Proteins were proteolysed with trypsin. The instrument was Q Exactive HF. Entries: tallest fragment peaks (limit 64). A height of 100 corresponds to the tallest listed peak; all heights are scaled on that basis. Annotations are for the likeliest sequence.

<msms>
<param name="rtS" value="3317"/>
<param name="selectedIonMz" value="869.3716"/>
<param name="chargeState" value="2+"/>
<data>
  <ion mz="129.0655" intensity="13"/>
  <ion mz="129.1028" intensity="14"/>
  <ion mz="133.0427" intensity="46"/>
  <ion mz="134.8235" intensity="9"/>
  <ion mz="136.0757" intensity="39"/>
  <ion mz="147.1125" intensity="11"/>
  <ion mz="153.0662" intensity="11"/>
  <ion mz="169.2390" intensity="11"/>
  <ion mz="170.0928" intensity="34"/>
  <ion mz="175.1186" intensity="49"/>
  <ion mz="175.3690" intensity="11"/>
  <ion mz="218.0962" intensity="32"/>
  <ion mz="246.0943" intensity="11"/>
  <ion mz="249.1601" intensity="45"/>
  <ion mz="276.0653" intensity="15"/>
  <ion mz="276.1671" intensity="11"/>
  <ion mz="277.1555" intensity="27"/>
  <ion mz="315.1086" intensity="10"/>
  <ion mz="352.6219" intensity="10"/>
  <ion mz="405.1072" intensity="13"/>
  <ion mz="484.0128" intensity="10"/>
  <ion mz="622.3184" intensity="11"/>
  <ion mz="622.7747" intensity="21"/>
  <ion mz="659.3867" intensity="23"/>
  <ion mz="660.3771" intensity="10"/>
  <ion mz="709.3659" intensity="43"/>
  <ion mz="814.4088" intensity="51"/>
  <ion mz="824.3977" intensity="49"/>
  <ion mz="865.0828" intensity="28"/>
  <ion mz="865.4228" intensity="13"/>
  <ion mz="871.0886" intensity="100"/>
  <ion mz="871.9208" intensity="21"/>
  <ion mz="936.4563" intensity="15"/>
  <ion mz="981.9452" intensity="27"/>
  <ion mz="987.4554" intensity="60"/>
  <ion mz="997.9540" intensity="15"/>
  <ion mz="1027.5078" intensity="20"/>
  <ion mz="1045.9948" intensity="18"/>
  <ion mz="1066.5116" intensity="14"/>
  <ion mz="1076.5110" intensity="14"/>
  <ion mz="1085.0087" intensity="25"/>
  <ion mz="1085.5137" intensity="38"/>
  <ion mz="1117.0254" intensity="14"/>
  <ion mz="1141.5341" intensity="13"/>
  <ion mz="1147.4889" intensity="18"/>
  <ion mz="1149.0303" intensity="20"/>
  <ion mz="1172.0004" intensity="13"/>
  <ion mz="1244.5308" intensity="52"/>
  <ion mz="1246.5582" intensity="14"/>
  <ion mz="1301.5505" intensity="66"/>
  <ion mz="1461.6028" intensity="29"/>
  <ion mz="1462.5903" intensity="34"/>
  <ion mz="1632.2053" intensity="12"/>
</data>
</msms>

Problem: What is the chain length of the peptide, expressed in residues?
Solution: 14 residues long.

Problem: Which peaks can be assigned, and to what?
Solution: 175.1186: y1, 276.1671: y2, 622.3184: y5, 709.3659: y6, 824.3977: y7, 987.4554: y8, 1147.4889: y9, 1244.5308: y10, 622.7747: y10++, 1301.5505: y11, 1461.6028: y12, 277.1555: b2, 1462.5903: b12, 249.1601: a2, 133.0427: Imm-C(cam), 136.0757: Imm-Y

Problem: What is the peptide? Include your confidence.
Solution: IYC[+57.0215]GPC[+57.0215]YDSQFATR
Match probability: 0.99

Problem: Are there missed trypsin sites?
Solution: The peptide contains none.

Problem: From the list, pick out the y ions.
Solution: y1, y2, y5, y6, y7, y8, y9, y10, y11 and y12.

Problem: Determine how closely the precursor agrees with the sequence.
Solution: Error 0.0 ppm vs. calculated m/z 869.3716.